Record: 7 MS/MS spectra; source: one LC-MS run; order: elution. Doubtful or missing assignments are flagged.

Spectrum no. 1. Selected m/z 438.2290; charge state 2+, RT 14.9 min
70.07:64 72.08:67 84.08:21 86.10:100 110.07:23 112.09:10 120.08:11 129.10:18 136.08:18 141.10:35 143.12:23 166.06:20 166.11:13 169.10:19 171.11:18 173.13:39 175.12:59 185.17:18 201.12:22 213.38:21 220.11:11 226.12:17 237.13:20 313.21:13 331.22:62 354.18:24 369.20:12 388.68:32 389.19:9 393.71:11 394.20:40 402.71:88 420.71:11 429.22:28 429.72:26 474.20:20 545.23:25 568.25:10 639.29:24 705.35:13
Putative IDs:
#1 APGFGDRR [medium]
Peak labels:
70.07 64 immonium P
72.08 67 ?
84.08 21 ?
86.10 100 ?
110.07 23 ?
112.09 10 immonium R-NH3
120.08 11 immonium F
129.10 18 ?
136.08 18 ?
141.10 35 a2+
143.12 23 ?
166.06 20 ?
166.11 13 ?
169.10 19 b2+
171.11 18 ?
173.13 39 ?
175.12 59 y1+
185.17 18 ?
201.12 22 ?
213.38 21 ?
220.11 11 ?
226.12 17 b3+
237.13 20 ?
313.21 13 y2-H2O+
331.22 62 y2+
354.18 24 y6++
369.20 12 ?
388.68 32 ?
389.19 9 ?
393.71 11 y7-H2O++
394.20 40 y7-NH3++
402.71 88 y7++
420.71 11 ?
429.22 28 precursor-H2O++
429.72 26 precursor-NH3++
474.20 20 internal PGFGD
545.23 25 b6+
568.25 10 ?
639.29 24 ?
705.35 13 ?

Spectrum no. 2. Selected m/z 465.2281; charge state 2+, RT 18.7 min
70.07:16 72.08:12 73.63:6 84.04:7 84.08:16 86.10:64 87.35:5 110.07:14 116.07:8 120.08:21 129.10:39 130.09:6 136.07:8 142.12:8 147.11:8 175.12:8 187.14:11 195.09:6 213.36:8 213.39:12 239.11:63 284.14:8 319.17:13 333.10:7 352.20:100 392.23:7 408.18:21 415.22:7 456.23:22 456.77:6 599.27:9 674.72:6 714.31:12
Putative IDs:
#1 KSNFDYR [very low]
Peak labels:
70.07 16 ?
72.08 12 ?
73.63 6 ?
84.04 7 ?
84.08 16 immonium K-NH3
86.10 64 ?
87.35 5 ?
110.07 14 ?
116.07 8 ?
120.08 21 immonium F
129.10 39 ?
130.09 6 ?
136.07 8 immonium Y
142.12 8 ?
147.11 8 ?
175.12 8 y1+
187.14 11 ?
195.09 6 ?
213.36 8 ?
213.39 12 ?
239.11 63 ?
284.14 8 ?
319.17 13 ?
333.10 7 ?
352.20 100 ?
392.23 7 ?
408.18 21 ?
415.22 7 ?
456.23 22 precursor-H2O++
456.77 6 ?
599.27 9 ?
674.72 6 ?
714.31 12 y5+

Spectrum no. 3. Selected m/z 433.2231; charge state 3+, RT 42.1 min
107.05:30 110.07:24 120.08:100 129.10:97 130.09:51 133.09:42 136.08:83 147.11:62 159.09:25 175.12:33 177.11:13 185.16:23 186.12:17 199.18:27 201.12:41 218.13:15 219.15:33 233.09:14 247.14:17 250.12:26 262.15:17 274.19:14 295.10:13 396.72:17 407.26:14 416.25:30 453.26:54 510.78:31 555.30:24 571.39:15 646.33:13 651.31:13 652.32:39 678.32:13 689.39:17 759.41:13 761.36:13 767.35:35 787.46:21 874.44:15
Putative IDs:
#1 NYDLNRDFIK [fairly high]
PTMs: none
Molecular formula: C58H88N16O18
Error: +0.9 ppm
Explained intensity: 45%
Peak labels:
107.05 30 ?
110.07 24 ?
120.08 100 immonium F
129.10 97 y1-H2O+
130.09 51 y1-NH3+
133.09 42 ?
136.08 83 immonium Y
147.11 62 y1+
159.09 25 ?
175.12 33 ?
177.11 13 ?
185.16 23 ?
186.12 17 ?
199.18 27 ?
201.12 41 ?
218.13 15 ?
219.15 33 ?
233.09 14 ?
247.14 17 ?
250.12 26 a2+
262.15 17 ?
274.19 14 ?
295.10 13 ?
396.72 17 y6++
407.26 14 y3+
416.25 30 ?
453.26 54 y7++
510.78 31 y8++
555.30 24 ?
571.39 15 ?
646.33 13 ?
651.31 13 ?
652.32 39 ?
678.32 13 ?
689.39 17 ?
759.41 13 ?
761.36 13 ?
767.35 35 ?
787.46 21 ?
874.44 15 ?

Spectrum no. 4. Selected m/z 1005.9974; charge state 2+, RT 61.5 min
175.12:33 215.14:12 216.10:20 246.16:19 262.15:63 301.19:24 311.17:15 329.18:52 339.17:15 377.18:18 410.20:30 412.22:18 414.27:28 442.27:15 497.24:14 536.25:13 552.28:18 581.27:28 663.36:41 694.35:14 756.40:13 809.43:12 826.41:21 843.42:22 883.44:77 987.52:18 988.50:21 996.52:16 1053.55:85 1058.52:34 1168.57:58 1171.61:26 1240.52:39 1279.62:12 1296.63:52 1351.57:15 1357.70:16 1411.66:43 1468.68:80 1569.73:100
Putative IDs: no confident match

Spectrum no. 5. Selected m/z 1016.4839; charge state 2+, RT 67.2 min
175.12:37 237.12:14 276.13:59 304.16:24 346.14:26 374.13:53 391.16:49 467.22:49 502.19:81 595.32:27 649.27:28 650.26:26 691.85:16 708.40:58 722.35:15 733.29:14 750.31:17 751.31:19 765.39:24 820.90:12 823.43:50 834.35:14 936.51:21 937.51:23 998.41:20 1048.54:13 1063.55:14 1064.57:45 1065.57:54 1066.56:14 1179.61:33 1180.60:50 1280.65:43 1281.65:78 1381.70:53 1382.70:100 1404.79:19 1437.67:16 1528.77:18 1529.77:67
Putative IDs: unknown

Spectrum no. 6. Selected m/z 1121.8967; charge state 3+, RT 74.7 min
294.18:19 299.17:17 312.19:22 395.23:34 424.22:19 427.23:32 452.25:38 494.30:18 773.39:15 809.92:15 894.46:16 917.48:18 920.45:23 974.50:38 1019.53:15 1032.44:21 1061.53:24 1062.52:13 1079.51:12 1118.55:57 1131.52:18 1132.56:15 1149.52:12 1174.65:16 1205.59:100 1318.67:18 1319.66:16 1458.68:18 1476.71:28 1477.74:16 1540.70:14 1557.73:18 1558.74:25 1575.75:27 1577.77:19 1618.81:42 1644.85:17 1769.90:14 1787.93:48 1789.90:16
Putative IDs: no reliable match

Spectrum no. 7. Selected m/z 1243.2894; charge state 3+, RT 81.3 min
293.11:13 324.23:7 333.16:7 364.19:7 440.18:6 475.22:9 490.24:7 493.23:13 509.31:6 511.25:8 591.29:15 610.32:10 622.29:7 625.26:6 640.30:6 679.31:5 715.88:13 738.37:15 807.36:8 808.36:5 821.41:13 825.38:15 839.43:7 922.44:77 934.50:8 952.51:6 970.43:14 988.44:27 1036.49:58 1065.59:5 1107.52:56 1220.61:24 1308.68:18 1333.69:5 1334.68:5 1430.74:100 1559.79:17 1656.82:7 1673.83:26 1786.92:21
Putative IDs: not identified

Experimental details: Sample: Maribacter sp. MAR_2009_72. Experimental condition: strain: MAR_2009_72 (DSM 29384); material: cells; medium: HaHa_100V with 0.3 g/L casamino acids; treatment: galactose; dose: 2 g/L; time: harvest at OD600 0.25. The protein sample was treated with trypsin for digestion. Mass spectrometer Q Exactive HF, fragmentation HCD.